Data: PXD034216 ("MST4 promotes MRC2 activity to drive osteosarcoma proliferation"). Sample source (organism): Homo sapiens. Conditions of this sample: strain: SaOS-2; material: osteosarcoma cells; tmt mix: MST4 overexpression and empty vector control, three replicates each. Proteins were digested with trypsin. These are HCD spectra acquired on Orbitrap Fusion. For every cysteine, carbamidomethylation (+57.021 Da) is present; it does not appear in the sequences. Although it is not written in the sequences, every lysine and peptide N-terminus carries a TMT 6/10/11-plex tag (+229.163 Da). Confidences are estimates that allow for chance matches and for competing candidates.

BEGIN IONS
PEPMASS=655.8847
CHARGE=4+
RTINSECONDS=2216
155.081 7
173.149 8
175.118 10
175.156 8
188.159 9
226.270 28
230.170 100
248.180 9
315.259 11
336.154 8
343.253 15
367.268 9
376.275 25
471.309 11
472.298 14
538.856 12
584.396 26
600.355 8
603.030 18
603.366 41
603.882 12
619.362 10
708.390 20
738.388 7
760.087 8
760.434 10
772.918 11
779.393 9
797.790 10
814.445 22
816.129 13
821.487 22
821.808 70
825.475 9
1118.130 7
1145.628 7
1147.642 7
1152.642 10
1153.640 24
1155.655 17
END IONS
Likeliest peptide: IEQVDKEDEITEKK
Chance of being right: 99%
Mods: only the fixed ones
Theoretical neutral mass: 2619.5142 Da
Cleavages seen: 8 of 13
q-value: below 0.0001
Protein: Nucleolar protein 58 (NOP58, Q9Y2X3)
Stretches of unproven order: V4-D5, K6-D8, I10-E12
Ion assignments:
376.28,y1 +K
367.27,y2 2+ +K
538.86,y5 2+ +ITE
603.03,y9 3+
760.09,y13 3+
343.25,b1 +I
472.30,b2 +E
600.36,b3 +Q
814.45,b5 +VD
708.39,b8 2+ +KED
772.92,b9 2+ +E
315.26,a1
230.17,whole tag